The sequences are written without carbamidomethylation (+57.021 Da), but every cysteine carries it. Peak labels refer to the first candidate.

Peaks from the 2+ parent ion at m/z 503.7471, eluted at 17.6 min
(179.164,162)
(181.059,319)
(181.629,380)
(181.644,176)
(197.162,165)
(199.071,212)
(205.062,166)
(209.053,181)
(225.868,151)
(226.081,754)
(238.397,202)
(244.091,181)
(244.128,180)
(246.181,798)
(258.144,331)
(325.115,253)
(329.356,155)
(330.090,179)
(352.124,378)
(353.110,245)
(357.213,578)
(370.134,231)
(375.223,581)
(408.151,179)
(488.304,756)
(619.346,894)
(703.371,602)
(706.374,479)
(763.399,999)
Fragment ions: 246.181 (y2), 375.223 (y3), 488.304 (y4), 619.346 (y5), 706.374 (y6), 763.399 (y7), 244.091 (b2), 357.213 (y3-H2O), 226.081 (b2-H2O), 370.134 (b4-H2O)
Top candidate: ENGSMIEVK [very high]
Error: -0.4 ppm; Intensity explained: 58%; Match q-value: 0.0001; Taxon: Saccharomyces cerevisiae

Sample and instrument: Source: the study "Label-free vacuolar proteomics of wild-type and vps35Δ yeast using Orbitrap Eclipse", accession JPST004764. Material from Saccharomyces cerevisiae was analysed. Digestion protease: trypsin. MS instrument: Orbitrap Eclipse | fragmentation: HCD.